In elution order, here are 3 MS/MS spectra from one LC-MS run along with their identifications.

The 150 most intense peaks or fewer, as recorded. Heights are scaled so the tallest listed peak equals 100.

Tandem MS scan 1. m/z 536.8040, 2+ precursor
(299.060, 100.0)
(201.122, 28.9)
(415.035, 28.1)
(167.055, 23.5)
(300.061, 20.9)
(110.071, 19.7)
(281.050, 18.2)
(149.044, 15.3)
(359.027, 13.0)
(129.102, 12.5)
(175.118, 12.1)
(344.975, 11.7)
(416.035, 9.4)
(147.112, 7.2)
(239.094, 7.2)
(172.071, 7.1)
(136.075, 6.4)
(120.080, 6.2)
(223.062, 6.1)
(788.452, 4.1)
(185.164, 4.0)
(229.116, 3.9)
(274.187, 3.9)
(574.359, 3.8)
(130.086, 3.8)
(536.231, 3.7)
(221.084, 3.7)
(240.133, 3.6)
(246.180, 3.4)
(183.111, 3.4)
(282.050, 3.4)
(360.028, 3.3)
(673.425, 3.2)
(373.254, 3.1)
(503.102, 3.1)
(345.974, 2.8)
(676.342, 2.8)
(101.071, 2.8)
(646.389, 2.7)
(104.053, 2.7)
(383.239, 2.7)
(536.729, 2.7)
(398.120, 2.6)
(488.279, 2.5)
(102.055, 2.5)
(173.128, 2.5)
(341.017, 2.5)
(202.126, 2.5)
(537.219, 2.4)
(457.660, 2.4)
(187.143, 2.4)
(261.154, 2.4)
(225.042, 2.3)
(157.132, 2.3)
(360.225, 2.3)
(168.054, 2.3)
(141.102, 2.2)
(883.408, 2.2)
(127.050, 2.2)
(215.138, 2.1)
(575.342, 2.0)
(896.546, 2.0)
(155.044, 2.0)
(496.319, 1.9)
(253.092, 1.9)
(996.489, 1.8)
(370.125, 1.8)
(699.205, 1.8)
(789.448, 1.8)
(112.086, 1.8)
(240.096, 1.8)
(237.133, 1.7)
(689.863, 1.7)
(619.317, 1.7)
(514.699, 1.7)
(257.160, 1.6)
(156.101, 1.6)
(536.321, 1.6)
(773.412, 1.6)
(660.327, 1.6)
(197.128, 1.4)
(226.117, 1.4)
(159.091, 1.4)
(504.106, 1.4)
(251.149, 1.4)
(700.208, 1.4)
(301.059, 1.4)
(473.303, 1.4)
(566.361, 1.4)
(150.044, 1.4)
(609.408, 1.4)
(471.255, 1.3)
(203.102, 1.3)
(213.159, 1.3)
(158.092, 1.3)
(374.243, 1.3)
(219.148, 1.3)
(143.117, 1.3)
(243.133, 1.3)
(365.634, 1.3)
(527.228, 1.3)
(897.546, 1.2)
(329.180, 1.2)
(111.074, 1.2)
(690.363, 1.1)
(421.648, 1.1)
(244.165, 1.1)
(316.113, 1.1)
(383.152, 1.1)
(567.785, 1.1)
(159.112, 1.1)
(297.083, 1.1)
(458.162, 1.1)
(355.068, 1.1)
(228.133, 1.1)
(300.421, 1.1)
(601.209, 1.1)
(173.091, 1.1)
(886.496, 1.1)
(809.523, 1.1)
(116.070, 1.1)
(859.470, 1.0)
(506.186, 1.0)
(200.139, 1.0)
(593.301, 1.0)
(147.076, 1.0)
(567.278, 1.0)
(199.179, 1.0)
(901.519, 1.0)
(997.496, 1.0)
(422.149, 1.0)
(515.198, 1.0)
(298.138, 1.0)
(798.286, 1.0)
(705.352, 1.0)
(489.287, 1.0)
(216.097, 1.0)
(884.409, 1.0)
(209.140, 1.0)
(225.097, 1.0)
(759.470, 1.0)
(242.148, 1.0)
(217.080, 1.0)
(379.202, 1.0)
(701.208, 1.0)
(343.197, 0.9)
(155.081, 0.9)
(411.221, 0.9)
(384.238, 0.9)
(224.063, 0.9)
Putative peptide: GNIDVTLNVK
Chance of being right: 90%
Close rivals: nothing close
Assignments:
- y1, 147.112
- y2, 246.180
- y3, 360.225
- y4, 473.303
- y5, 574.359
- y6, 673.425
- y7, 788.452
- y8, 901.519
- b2, 172.071
- y1-H2O, 129.102
- y1-NH3, 130.086
- y3-NH3, 343.197
- b2-NH3, 155.044
- b4-NH3, 383.152
- a3, 257.160
- y7 M+1, 789.448

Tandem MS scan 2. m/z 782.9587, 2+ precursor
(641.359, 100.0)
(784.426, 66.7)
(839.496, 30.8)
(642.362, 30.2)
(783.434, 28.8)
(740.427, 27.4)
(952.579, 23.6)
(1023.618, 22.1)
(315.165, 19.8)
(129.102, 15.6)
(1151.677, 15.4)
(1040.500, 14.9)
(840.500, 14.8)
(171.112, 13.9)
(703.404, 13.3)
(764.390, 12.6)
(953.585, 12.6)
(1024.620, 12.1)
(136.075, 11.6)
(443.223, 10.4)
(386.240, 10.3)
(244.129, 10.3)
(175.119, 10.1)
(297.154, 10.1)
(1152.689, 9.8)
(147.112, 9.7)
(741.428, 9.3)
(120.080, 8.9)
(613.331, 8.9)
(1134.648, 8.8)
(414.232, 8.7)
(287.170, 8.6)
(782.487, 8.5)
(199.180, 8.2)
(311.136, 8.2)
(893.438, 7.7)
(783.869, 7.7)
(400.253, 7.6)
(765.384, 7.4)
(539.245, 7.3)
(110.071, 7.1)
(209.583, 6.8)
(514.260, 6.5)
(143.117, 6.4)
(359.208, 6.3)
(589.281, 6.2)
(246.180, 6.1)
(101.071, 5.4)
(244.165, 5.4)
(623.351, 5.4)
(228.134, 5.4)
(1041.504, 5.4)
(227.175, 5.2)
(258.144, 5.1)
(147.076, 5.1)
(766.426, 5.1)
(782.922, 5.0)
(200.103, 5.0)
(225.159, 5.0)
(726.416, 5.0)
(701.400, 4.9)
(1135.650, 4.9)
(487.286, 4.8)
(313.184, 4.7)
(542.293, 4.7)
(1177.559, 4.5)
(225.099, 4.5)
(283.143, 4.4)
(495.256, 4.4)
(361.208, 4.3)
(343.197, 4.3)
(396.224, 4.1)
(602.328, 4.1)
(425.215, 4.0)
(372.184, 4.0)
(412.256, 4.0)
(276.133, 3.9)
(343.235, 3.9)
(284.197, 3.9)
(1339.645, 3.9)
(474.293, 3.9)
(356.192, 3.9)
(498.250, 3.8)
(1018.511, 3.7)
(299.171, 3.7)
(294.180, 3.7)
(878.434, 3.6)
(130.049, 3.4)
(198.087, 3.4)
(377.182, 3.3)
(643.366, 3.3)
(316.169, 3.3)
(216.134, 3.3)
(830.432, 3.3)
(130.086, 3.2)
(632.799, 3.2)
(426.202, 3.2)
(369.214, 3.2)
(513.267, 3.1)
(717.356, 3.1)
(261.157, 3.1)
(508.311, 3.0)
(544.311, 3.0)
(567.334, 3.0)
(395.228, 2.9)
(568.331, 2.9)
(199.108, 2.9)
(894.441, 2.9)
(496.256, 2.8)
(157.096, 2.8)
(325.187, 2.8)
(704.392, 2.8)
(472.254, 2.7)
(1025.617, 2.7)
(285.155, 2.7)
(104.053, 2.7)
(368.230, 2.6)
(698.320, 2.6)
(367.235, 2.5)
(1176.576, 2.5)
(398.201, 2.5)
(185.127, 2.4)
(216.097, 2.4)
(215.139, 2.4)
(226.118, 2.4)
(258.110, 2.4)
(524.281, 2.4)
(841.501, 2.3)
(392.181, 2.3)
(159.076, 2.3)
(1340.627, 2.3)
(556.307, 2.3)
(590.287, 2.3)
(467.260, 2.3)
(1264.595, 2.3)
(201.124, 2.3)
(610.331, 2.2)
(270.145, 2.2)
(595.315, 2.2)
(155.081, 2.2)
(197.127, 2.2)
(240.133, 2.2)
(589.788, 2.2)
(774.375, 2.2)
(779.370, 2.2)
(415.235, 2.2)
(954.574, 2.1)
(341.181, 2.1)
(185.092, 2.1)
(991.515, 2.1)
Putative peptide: VASGVQAIVVPGSGPVK
Chance of being right: 99%
Close rivals: nothing close
Assignments:
- y1, 147.112
- y2, 246.180
- y3, 343.235
- y4, 400.253
- y5, 487.286
- y6, 544.311
- y7, 641.359
- y8, 740.427
- y9, 839.496
- y10, 952.579
- y11, 1023.618
- y12, 1151.677
- b2, 171.112
- b3, 258.144
- b4, 315.165
- b5, 414.232
- b6, 542.293
- b7, 613.331
- b8, 726.416
- y1-H2O, 129.102
- y1-NH3, 130.086
- y7-H2O, 623.351
- y12-NH3, 1134.648
- y12-H2O²⁺, 567.334
- b3-H2O, 240.133
- b4-H2O, 297.154
- b5-H2O, 396.224
- b6-H2O, 524.281
- b7-H2O, 595.315
- a2, 143.117
- a4, 287.170
- a5, 386.240
- PG internal, 155.081
- GV internal, 157.096
- AS internal, 159.076
- AI internal, 185.127
- VP internal, 197.127
- ASG-H2O internal, 198.087
- QA internal, 200.103
- ASG internal, 216.097
- SGV-H2O internal, 226.118
- VQ internal, 228.134
- SGV internal, 244.129
- AIV internal, 284.197
- GVQ internal, 285.155
- VQA internal, 299.171
- QAI internal, 313.184
- VPGS internal, 341.181
- GVQA internal, 356.192
- SGVQ internal, 372.184
- VQAI internal, 412.256
- PGSGPV internal, 495.256
- imm(Q), 101.071
- b4 M+1, 316.169
- b5 M+1, 415.235
- PGSGPV internal M+1, 496.256
- y7 M+1, 642.362
- y7 M+2, 643.366
- y8 M+1, 741.428
- y9 M+1, 840.500
- y9 M+2, 841.501
- y10 M+1, 953.585
- y11 M+1, 1024.620
- y11 M+2, 1025.617
- y12-NH3 M+1, 1135.650
- y12 M+1, 1152.689

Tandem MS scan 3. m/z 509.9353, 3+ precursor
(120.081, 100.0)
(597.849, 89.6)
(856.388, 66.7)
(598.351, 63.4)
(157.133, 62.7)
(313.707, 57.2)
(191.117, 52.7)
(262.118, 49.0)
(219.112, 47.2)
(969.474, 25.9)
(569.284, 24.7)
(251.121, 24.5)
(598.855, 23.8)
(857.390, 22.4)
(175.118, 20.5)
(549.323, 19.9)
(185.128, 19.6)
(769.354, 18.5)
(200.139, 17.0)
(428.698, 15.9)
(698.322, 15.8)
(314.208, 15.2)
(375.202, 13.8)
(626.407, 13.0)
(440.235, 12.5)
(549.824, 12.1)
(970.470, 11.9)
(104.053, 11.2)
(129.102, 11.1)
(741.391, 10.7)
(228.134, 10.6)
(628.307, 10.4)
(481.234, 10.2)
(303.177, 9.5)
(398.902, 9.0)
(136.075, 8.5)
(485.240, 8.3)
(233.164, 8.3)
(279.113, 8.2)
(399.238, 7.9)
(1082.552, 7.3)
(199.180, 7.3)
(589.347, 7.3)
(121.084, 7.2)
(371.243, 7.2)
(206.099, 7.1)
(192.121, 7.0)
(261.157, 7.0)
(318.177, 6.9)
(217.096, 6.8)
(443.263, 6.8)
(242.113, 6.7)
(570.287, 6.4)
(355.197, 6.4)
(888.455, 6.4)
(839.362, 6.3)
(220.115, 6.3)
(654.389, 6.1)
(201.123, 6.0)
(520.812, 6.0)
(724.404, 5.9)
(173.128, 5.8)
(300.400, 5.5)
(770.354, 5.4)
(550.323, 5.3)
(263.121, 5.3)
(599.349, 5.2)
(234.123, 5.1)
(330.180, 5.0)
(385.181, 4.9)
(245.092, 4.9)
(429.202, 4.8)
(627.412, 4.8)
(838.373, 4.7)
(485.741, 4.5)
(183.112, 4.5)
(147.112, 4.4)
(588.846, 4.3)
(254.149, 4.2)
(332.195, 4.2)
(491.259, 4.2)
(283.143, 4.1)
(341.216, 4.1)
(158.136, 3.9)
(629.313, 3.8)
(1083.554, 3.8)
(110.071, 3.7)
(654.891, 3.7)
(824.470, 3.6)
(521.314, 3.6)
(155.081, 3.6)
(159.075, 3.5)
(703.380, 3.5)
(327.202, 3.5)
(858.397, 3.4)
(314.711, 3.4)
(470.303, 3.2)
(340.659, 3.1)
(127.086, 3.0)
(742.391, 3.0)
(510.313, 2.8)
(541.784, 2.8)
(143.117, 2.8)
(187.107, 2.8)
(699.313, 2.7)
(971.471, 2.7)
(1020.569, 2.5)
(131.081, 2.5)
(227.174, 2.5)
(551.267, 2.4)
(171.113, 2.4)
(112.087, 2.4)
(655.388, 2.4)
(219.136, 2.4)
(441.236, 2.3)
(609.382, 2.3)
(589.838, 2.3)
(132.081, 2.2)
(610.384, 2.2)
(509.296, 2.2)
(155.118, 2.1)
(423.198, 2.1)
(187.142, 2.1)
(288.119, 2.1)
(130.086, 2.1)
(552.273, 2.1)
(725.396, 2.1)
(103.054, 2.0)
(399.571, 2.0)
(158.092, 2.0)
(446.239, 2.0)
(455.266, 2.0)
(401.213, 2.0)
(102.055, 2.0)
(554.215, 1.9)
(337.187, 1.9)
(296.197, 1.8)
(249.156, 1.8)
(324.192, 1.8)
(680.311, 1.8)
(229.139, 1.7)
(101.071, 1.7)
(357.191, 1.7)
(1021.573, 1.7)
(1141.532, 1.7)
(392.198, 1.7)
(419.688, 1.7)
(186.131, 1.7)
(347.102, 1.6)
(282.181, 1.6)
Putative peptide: ALFNLLSAEEHQR
Chance of being right: 99%
Close rivals: nothing close
Assignments:
- y1, 175.118
- y2, 303.177
- y3, 440.235
- y4, 569.284
- y5, 698.322
- y6, 769.354
- y6²⁺, 385.181
- y7, 856.388
- y7²⁺, 428.698
- y8, 969.474
- y8²⁺, 485.240
- y9, 1082.552
- y9²⁺, 541.784
- b2, 185.128
- b3, 332.195
- b4, 446.239
- y1-NH3, 158.092
- y4-H2O, 551.267
- y5-H2O, 680.311
- y5-H2O²⁺, 340.659
- y7-H2O, 838.373
- y7-NH3, 839.362
- y7-H2O²⁺, 419.688
- b6-H2O, 654.389
- a2, 157.133
- SAE internal, 288.119
- LLS-H2O internal, 296.197
- LLS internal, 314.208
- NLL internal, 341.216
- LFN internal, 375.202
- imm(Q), 101.071
- imm(E), 102.055
- imm(H), 110.071
- imm(R-NH3), 112.087
- imm(F), 120.081
- imm(F) M+1, 121.084
- a2 M+1, 158.136
- b2 M+1, 186.131
- y7²⁺ M+1, 429.202
- y3 M+1, 441.236
- y8²⁺ M+1, 485.741
- y4 M+1, 570.287
- b6-H2O M+1, 655.388
- y6 M+1, 770.354
- y7 M+1, 857.390
- y7 M+2, 858.397
- y8 M+1, 970.470
- y8 M+2, 971.471
- y9 M+1, 1083.554

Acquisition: Digestion: trypsin. Note that the instrument was Q Exactive HF.